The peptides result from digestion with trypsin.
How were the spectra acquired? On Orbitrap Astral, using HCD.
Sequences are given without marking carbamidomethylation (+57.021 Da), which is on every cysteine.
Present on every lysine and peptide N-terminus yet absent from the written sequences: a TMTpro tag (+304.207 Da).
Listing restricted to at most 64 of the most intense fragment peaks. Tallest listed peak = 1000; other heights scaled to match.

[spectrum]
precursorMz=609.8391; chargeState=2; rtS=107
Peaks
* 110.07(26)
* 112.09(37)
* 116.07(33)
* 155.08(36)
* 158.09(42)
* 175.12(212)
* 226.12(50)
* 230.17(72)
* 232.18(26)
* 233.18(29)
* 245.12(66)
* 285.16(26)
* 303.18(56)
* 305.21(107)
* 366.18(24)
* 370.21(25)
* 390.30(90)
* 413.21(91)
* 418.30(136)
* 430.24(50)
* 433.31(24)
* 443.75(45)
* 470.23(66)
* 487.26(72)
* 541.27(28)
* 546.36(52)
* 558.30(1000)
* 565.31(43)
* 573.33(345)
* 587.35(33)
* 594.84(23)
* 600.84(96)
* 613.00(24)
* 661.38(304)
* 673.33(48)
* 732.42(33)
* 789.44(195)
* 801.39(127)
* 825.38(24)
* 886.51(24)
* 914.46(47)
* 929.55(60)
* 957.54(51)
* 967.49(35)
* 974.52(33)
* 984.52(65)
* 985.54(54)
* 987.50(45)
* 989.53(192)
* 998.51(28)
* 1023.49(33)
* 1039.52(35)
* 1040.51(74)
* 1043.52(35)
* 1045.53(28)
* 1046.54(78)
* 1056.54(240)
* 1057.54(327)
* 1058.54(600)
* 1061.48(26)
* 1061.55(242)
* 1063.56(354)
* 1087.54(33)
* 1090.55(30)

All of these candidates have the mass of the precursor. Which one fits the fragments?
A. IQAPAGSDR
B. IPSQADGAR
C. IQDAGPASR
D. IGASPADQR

C: IQDAGPASR. Matched fragment ions of the b and y series: 6 for A, 5 for B, 12 for C and 7 for D.

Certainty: 0.99
Peaks accounted for: 112.09: imm R-NH3, 155.08: internal GP, 158.09: y1-NH3+, 175.12: y1+, 226.12: internal AGP, 245.12: y2-NH3+, 305.21: intact tag, 390.30: a1+, 413.21: y4-NH3+, 418.30: b1+, 430.24: y4+, 470.23: y5-NH3+, 487.26: y5+, 541.27: y6-NH3+, 546.36: b2+, 558.30: y6+, 600.84: precursor-H2O++, 661.38: b3+, 673.33: y7+, 732.42: b4+, 789.44: b5+, 801.39: y8+, 957.54: b7+